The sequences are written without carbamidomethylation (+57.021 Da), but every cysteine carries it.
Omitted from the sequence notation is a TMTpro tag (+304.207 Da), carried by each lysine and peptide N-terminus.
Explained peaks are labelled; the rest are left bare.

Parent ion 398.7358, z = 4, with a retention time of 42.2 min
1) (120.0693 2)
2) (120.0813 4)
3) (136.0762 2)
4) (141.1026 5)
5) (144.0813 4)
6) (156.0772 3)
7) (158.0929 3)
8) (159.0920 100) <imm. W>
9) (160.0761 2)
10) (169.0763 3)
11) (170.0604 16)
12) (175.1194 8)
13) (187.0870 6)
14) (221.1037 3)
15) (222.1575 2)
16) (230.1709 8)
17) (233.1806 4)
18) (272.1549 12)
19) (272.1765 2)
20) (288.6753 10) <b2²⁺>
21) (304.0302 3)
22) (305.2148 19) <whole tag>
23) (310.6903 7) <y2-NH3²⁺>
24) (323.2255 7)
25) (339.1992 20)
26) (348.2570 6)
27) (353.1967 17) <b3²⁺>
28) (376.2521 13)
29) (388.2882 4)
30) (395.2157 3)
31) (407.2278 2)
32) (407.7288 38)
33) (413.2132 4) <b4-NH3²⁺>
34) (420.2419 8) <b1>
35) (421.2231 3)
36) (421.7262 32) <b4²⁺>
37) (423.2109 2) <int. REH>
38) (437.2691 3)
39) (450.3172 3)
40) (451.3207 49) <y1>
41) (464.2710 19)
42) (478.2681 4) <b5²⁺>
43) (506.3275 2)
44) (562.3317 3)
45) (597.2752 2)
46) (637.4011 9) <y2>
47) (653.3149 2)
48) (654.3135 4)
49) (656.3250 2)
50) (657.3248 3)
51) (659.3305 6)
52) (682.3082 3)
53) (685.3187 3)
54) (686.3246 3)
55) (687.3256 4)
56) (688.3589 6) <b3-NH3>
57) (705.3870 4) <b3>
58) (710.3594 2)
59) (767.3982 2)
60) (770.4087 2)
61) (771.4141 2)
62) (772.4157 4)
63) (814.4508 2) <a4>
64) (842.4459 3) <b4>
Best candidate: DREHLWK - confident, 99%
PTMs: only the fixed ones | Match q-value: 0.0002 | Source protein: NADPH--cytochrome P450 reductase (Por, P00388) | Position in protein: 612-618 | Taxon: Rattus norvegicus | Precursor neutral mass: 1590.914 Da

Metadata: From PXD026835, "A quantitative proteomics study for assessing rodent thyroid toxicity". Material from Rattus norvegicus was analysed. Recorded for this sample: strain: Wistar (RjHan:WI), male; material: liver; fraction: 1. The digest was prepared with trypsin. The peptide ions were fragmented by HCD; the mass spectrometer was Q Exactive HF.